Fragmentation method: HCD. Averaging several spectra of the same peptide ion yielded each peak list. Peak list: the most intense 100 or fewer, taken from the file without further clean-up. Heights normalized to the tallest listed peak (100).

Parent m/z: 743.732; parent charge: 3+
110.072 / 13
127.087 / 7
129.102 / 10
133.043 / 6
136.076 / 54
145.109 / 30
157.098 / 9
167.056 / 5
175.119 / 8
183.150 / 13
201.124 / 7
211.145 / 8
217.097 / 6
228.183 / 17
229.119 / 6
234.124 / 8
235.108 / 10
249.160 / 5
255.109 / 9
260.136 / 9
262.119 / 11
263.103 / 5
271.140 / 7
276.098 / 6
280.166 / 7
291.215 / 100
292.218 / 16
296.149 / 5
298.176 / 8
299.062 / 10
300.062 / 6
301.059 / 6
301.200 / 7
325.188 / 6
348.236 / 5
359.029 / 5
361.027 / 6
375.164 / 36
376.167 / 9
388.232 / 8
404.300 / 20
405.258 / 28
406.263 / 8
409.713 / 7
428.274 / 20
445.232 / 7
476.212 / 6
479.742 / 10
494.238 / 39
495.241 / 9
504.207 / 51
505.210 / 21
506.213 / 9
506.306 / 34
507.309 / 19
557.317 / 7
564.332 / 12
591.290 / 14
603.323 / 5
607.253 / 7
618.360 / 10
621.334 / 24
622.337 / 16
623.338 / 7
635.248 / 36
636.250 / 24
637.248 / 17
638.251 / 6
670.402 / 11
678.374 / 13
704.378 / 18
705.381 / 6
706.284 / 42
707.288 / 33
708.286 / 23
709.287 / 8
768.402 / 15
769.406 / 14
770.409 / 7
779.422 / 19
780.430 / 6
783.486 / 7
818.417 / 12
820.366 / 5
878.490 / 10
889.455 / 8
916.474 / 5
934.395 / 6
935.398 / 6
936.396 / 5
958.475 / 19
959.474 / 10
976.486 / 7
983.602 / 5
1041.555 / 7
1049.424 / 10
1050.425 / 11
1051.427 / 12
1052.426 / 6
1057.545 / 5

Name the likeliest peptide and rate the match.
* [iTRAQ4plex]-GYEPLNASVLYVTNC[Carbamidomethyl]LK[iTRAQ4plex]	almost certain, 99%

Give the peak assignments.
immonium C(cam) (133.043), immonium Y (136.076), intact tag (145.109), y1 (291.215), y1 iso1 (292.218), internal-PLN (325.188), y2 (404.300), b3 (494.238), b3 iso1 (495.241), y3 (564.332), b4 (591.290), y15+++ (622.337), y4 (678.374), b5 (704.378), b5 iso1 (705.381), y5 (779.422), y5 iso1 (780.430), b6 (818.417), y6 (878.490), b7 (889.455), b8-H2O (958.475), b8-H2O iso1 (959.474), b8 (976.486), y7 (1041.555), b9-H2O (1057.545)